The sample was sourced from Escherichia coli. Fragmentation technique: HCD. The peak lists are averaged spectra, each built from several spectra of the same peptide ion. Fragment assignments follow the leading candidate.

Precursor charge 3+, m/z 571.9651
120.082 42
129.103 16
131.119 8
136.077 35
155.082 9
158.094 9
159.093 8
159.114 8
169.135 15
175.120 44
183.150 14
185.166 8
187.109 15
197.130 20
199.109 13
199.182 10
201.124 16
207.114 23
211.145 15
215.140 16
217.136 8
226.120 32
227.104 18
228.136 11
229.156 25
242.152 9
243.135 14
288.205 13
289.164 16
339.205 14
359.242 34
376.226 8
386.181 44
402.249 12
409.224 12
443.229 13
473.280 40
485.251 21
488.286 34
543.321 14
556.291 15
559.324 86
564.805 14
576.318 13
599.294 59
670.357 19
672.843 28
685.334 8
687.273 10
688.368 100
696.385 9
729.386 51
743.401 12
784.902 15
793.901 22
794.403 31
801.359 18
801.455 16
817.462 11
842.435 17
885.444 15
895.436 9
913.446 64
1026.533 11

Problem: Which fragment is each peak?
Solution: 688.37 = y_6 | 559.32 = y_5 | 913.45 = b_8 | 175.12 = y_1 | 120.08 = imm F | 488.29 = y_4 | 359.24 = y_3 | 670.36 = y_6-H2O | 201.12 = b_2 | 801.46 = y_7 | 556.29 = b_5 | 885.44 = a_8 | 288.21 = y_2 | 409.22 = b_4 | 1026.53 = b_9 | 895.44 = b_8-H2O | 158.09 = y_1-NH3 | 685.33 = b_6

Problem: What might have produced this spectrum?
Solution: LSAHFEDILEAEAIR
Assignment confidence: 99%